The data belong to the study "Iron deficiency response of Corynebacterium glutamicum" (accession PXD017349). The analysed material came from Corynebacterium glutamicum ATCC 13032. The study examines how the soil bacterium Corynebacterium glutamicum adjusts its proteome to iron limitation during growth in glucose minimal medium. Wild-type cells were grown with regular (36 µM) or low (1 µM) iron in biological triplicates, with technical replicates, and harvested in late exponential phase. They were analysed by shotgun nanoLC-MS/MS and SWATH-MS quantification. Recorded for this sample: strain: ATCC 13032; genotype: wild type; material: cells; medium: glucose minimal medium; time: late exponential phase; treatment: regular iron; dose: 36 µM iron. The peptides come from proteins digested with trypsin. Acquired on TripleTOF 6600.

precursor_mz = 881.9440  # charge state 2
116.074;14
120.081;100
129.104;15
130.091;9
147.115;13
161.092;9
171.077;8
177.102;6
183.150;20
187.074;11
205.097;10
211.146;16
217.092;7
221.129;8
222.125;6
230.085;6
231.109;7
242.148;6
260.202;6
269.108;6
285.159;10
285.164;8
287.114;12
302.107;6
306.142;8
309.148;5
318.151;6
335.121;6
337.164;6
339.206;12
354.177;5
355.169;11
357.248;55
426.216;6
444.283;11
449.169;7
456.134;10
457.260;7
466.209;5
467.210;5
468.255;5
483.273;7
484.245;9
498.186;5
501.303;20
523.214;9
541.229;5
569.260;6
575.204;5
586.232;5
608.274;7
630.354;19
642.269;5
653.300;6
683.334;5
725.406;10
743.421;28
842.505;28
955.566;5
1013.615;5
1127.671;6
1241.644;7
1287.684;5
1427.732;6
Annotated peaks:
- imm. F, 120.081
- y1, 147.115
- a2, 161.092
- b2-H2O, 171.077
- internal-FG-CO, 177.102
- internal-PL-CO, 183.150
- internal-GE, 187.074
- internal-FG, 205.097
- internal-PL, 211.146
- y2, 260.202
- internal-TFG, 306.142
- b3-H2O, 318.151
- y3, 357.248
- y4, 444.283
- internal-FGED, 449.169
- y5, 501.303
- y6, 630.354
- y7-H2O, 725.406
- y7, 743.421
- y8, 842.505
- y9, 955.566
- y14, 1427.732
Match: STFGEDNGIVLEGSPLK (99%)
Modifications: none; Calculated monoisotopic mass: 1761.8785 Da; Mass error: -2.9 ppm; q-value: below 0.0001; Protein: Thiol peroxidase (tpx, Q8NRG3); Residues: 110-126; Taxon: Corynebacterium glutamicum; Measured neutral mass: 1761.873 Da; Order taken from the database: S1-F3, G4-G8